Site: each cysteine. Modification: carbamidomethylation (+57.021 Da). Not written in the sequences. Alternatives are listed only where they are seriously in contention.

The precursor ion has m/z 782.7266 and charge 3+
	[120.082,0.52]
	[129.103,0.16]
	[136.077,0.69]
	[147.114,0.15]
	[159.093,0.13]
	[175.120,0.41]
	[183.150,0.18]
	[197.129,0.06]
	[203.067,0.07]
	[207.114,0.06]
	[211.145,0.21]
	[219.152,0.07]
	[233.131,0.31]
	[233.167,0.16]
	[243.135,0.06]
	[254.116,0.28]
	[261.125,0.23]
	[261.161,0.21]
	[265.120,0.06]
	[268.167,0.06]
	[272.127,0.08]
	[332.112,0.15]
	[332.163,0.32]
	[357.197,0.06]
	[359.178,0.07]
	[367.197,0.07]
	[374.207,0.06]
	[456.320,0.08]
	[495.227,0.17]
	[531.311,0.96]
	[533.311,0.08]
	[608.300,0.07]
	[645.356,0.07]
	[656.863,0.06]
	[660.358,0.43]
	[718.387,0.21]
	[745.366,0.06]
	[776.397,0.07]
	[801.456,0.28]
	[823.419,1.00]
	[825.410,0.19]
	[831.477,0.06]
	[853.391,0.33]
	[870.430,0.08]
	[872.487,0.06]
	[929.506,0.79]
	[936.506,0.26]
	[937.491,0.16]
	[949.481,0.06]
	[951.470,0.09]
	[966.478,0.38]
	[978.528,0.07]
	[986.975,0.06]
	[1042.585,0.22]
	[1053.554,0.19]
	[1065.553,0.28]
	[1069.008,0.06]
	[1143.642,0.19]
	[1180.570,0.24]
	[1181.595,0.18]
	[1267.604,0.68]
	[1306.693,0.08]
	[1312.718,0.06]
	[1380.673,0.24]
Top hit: IPYAYGMGLISDEIYEPMKR [confident]
Modifications: none; Elemental formula: C107H164N24O31S2; Theoretical neutral mass: 2345.1436 Da; Bond coverage: 14 of 19; Order not fixed by the main ion series: I1-P2, G6-G8, P17-K19
Ion assignments:
| m/z | ion |
|---|---|
| 175.12 | y1 |
| 531.31 | y4 |
| 660.36 | y5 |
| 823.42 | y6 |
| 936.51 | y7 |
| 1065.55 | y8 |
| 1180.57 | y9 |
| 1267.60 | y10 |
| 1380.67 | y11 |
| 951.47 | y16(2+) |
| 986.98 | y17(2+) |
| 211.15 | b2 |
| 374.21 | b3 |
| 608.30 | b5 |
| 853.39 | b8 |
| 966.48 | b9 |
| 183.15 | a2 |
| 203.07 | int(SD) |
| 233.13 | int(PY-CO) |
| 243.14 | int(EI) |
| 261.13 | int(PY) |
| 332.11 | int(SDE) |
| 332.16 | int(PYA) |
| 357.20 | int(PMK) |
| 359.18 | int(GMGL) |
| 495.23 | int(PYAY) |
| 136.08 | Imm-Y |

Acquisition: The sample originates from Arabidopsis thaliana. Proteins were cut into peptides with trypsin. Mass spectrometer: Q Exactive.